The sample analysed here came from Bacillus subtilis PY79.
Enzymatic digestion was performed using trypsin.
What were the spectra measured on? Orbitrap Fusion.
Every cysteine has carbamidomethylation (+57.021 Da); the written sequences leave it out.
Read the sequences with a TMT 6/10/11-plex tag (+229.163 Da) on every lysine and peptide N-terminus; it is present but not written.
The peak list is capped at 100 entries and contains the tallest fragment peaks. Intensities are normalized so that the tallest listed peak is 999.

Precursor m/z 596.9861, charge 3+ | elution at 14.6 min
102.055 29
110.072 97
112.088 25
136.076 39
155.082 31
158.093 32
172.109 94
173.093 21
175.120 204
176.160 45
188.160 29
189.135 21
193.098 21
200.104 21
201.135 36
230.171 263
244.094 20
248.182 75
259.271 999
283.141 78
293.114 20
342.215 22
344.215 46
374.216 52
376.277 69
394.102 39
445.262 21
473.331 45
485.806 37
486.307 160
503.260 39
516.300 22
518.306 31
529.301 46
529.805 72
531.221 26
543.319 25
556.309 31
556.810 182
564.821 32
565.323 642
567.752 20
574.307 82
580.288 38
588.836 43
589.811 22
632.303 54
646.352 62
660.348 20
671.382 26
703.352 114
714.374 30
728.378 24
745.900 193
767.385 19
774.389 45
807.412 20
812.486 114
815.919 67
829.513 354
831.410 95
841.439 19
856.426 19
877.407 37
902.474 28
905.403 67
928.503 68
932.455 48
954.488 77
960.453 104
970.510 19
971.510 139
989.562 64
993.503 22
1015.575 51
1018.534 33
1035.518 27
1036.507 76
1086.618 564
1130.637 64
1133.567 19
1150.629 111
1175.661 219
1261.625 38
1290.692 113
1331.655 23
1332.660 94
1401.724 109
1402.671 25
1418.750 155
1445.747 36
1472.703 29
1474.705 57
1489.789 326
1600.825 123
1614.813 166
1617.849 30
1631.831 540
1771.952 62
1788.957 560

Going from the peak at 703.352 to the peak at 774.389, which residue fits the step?
With a residue mass of 71.037, alanine (A) matches the gap of 71.037.

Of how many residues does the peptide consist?
The peptide has 12 residues.

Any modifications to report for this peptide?
None to report.

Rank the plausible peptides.
  NTEEAGEPAKER | firm

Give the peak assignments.
102.055 = imm. E, 112.088 = imm. R-NH3, 158.093 = y1-NH3+, 175.120 = y1+, 230.171 = intact tag, 344.215 = b1+, 445.262 = b2+, 574.307 = b3+, 703.352 = b4+, 714.374 = y11-H2O++, 774.389 = b5+, 812.486 = y5-NH3+, 829.513 = y5+, 831.410 = b6+, 932.455 = a7+, 960.453 = b7+, 1015.575 = y7+, 1086.618 = y8+, 1445.747 = y11+, 1788.957 = precursor+

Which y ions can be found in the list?
y1, y5, y7, y8 and y11.